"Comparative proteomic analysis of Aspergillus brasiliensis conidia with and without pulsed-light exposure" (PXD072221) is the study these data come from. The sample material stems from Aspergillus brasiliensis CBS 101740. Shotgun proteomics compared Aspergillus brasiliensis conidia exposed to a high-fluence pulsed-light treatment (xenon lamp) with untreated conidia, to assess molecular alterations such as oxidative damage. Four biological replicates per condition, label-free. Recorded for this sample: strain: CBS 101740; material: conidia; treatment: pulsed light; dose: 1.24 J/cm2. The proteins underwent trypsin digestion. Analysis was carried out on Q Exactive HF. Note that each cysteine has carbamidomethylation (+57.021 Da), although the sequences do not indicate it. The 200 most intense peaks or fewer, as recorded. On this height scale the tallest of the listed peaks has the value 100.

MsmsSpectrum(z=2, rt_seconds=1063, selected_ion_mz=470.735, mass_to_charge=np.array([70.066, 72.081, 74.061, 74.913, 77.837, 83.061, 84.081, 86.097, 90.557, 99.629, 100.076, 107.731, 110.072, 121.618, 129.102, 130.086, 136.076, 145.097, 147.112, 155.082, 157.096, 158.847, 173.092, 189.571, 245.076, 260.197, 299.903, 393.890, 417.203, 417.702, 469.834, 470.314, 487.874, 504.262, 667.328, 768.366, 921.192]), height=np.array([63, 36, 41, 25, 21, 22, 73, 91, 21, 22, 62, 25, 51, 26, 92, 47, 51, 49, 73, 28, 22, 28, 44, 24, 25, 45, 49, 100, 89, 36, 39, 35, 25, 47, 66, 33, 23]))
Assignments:
m/z 147.11: y1 +K
m/z 260.20: y2 +I
m/z 504.26: y4 +DE
m/z 667.33: y5 +Y
m/z 768.37: y6 +T
m/z 173.09: b2 +AT
m/z 129.10: y1-H2O
m/z 130.09: y1-NH3
m/z 155.08: b2-H2O
m/z 145.10: a2
m/z 74.06: imm. T
m/z 84.08: imm. K-NH3
m/z 86.10: imm. L/I
m/z 136.08: imm. Y
Rank 1: ATTYDEIK
Conf.: 99%
Modifications: none | Matched intensity: 47% | Cleavages seen: 5 of 7 | Precursor neutral mass: 939.455 Da | Order taken from the database: A1-T2, D5-E6